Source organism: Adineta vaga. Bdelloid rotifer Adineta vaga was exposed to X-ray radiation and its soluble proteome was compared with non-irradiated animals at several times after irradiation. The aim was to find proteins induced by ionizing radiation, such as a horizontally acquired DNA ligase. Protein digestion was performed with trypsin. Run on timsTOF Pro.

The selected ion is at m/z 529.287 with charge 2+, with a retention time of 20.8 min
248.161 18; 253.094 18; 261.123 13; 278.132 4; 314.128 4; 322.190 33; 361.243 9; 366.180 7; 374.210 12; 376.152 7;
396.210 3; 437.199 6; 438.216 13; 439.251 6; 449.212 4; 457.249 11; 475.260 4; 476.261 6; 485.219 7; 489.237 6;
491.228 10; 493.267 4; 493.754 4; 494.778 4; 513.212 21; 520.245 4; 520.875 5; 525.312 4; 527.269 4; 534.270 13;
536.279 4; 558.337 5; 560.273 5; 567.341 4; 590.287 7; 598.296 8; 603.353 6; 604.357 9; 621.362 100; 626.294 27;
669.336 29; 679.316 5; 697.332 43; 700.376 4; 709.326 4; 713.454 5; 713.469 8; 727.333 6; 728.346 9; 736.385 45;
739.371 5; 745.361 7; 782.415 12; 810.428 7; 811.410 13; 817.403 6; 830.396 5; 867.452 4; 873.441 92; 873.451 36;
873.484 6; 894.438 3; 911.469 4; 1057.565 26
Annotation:
m/z 621.36: y5
m/z 736.39: y6
m/z 697.33: b6
m/z 873.45: y7
m/z 322.19: b3
m/z 669.34: a6
m/z 1057.57: precursor
m/z 513.21: internal HDPY
m/z 248.16: y2
m/z 534.27: b5
m/z 374.21: internal PYL
m/z 361.24: y3
m/z 376.15: internal DPY
m/z 366.18: internal LHD
m/z 810.43: b7
m/z 489.24: internal DPYL
m/z 603.35: y5-H2O
m/z 679.32: b6-H2O
m/z 911.47: b8
m/z 475.26: internal PYLT
Proposed peptide: ALHDPYLTK
Certainty: confident, 99%
Mods: none
Chemical formula: C49H76N12O14
Calculated monoisotopic mass: 1056.5604 Da
Matched intensity: 52%
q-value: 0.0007
Neutral mass: 1056.559 Da